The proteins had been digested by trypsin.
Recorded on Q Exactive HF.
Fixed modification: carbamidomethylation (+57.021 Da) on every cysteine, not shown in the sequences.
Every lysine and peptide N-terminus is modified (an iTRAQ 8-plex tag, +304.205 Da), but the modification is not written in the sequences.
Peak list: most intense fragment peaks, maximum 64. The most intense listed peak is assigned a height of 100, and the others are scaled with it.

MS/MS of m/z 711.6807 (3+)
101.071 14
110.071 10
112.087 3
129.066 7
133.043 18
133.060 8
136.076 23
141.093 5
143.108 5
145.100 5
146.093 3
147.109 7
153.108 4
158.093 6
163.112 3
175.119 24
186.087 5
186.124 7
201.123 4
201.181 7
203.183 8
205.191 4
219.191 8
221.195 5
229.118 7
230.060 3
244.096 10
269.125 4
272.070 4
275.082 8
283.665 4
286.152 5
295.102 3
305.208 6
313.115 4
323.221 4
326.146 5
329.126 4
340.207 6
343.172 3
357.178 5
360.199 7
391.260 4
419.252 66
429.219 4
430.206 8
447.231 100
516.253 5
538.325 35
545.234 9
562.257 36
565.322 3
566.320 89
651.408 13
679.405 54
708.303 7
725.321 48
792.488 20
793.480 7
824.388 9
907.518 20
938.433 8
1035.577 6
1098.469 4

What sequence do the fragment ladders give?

With m/z 711.6807 and charge 3+, the precursor has a neutral mass of 2132.020 Da.

Start at 19.018 (water plus a proton) and follow the y series from the C-terminus:
y1 175.119: +156.101 = R
y3 360.199: +185.080 = a gap, perhaps A + N, or G + Q
y4 447.231: +87.032 = S
y5 562.257: +115.026 = a gap consistent with D
y6 725.321: +163.064 = Y
y7 824.388: +99.067 = V
y8 938.433: +114.045 = N
y9 1098.469: +160.036 = C(+57.02)
Going from the last y ion to the whole peptide (MH+): 1034.56 = an unassigned stretch

b ions, from the N-terminus, starting at a proton (1.007):
b1 419.252: +418.245 = N with the terminal +304.21
b2 566.320: +147.068 = F
b3 679.405: +113.085 = L/I
b4 792.488: +113.083 = L/I
b5 907.518: +115.030 = D
b6 1035.577: +128.059 = Q

From these steps alone: NFLLDQCNVY[115.026 Da]S[185.080 Da]R. L is written for L/I.

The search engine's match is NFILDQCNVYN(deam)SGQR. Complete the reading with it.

- N(deam): calculated 115.027, observed 115.026
- GQ: calculated 185.080, observed 185.080
Peptide mass: 2132.026 Da (calculated).

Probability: 99%
Matched peaks: Q immonium 101.071 | R-NH3 immonium 112.087 | C(cam) immonium 133.043 | Y immonium 136.076 | y1-NH3 158.093 | y1 175.119 | internal GQ 186.087 | internal LD-CO 201.123 | internal LD 229.118 | internal CN 275.082 | y2-NH3 286.152 | y3-NH3 343.172 | internal LDQ 357.178 | y3 360.199 | a1 391.260 | b1 419.252 | y4-H2O 429.219 | y4-NH3 430.206 | y4 447.231 | a2 538.325 | y5-NH3 545.234 | y5 562.257 | b2 566.320 | a3 651.408 | b3 679.405 | y6 725.321 | b4 792.488 | y7 824.388 | b5 907.518 | y8 938.433 | b6 1035.577 | y9 1098.469